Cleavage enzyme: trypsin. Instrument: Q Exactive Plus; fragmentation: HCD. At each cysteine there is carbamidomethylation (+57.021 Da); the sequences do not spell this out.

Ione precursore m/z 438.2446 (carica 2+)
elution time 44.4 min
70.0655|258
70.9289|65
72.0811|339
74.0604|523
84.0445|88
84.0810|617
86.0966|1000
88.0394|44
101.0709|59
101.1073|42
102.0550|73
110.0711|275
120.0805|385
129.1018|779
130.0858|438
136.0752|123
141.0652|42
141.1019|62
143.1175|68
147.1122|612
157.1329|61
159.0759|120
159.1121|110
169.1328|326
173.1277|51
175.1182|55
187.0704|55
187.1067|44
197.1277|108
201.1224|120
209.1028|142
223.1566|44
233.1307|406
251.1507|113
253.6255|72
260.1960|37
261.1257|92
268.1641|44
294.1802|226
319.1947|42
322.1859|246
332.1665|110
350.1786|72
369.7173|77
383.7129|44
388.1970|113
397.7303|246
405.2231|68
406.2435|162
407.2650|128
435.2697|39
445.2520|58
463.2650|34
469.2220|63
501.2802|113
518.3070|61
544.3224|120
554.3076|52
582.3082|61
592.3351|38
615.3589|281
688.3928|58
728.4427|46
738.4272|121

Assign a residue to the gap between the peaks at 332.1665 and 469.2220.
The gap equals 137.0555 and corresponds to histidine (H), which has a residue mass of 137.0589.

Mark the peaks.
{"y1": 147.1122, "y2": 294.1802, "y3": 407.2650, "y4": 544.3224, "y5": 615.3589, "y6": 728.4427, "b2": 261.1257, "b3": 332.1665, "b4": 469.2220, "b5": 582.3082, "y1-H2O": 129.1018, "y1-NH3": 130.0858, "b2-CH4SO": 197.1277, "b3-CH4SO": 268.1641, "b4-CH4SO": 405.2231, "b5-CH4SO": 518.3070, "a2": 233.1307, "a5": 554.3076, "precursor-CH4SO^2+": 406.2435, "AH internal": 209.1028, "HL-CO internal": 223.1566, "HL internal": 251.1507, "LAH internal": 322.1859, "LAHL internal": 435.2697, "imm. K-NH3": 84.0810, "imm. L/I": 86.0966, "imm. K": 101.1073, "imm. H": 110.0711, "imm. F": 120.0805}

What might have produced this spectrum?
1. M[Oxidation]LAHLFK (99%)

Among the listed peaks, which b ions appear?
b2, b3, b4 and b5.